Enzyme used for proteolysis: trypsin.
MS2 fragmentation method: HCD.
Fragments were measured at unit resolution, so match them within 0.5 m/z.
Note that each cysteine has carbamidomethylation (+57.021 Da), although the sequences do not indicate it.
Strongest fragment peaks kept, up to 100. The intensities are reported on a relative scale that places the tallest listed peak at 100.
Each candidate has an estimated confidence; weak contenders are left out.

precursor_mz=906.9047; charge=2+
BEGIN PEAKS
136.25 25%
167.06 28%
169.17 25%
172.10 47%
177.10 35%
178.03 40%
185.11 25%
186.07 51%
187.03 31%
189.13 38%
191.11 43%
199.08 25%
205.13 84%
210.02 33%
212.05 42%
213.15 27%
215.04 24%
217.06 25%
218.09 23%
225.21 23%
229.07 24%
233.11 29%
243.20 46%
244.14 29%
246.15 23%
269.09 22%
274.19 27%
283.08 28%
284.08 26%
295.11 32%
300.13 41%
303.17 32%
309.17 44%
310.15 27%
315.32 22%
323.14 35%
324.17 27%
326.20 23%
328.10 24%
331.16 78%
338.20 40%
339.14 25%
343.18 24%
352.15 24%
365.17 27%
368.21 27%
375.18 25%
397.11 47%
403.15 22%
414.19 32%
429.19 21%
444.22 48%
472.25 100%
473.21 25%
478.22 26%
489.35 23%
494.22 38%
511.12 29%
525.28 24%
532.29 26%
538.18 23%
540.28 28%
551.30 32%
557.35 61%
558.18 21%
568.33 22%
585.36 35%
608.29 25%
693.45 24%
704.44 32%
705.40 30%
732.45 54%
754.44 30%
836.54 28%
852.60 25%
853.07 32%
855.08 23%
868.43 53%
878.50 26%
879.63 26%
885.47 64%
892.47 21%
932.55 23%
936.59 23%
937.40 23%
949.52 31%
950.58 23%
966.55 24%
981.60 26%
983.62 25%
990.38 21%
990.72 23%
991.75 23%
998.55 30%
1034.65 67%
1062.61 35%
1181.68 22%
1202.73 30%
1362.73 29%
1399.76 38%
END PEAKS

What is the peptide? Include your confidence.
GGGQNPPNYLFCGLFGD (99%)

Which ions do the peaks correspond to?
191.11 y2 +GD | 338.20 y3 +F | 1399.76 y12 | 172.10 b3 +GGG | 300.13 b4 +Q | 414.19 b5 +N | 608.29 b7 +PP | 885.47 b9 +NY | 998.55 b10 +L | 1362.73 b13 +FCG | 283.08 b4-17 | 494.22 b6-17 | 136.25 immonium Y

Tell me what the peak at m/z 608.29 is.
m/z 608.29 is due to b7, that is, the first 7 residues (GGGQNPP), charge 1+.

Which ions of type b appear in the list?
b3, b4, b5, b7, b9, b10 and b13.